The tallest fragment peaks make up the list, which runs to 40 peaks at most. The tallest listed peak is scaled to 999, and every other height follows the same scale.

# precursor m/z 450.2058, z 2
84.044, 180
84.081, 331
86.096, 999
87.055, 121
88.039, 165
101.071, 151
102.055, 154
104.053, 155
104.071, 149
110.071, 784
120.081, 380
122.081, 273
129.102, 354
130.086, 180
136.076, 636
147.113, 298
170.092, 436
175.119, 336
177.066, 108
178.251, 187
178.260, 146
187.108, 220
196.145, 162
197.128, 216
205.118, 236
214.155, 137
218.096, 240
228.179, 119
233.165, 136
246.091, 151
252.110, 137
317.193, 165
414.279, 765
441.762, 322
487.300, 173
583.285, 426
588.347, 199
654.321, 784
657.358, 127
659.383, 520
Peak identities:
a1	87.055
Imm-M	104.053
Imm-Y	136.076
y1	175.119
a2	218.096
b2	246.091
y5	583.285
y6	654.321
Possible peptides:
* NMAGYSTR (90%)
Elemental formula: C36H58N12O13S | Theoretical neutral mass: 898.3967 Da | Species: Homo sapiens | Precursor neutral mass: 898.397 Da | Order not shown by the fragments: N1-M2, G4-T7

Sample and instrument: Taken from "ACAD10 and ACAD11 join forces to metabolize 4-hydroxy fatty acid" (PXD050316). Sample: Homo sapiens. The study examines how ACAD10 and ACAD11 metabolize 4-hydroxy fatty acids and how ACAD10 is internally cleaved during maturation. This dataset contains proteomic analysis of HA-tagged ACAD10 pulled down from HepG2 cells, used to map the internal cleavage site of ACAD10 by searching with trypsin or GluC (semi-specific) digestion settings. Sample details: material: cell lysate affinity pull-down; extract: anti-HA pull-down. Digestion was done with trypsin. Spectra were acquired by HCD fragmentation; the instrument was Orbitrap Fusion Lumos.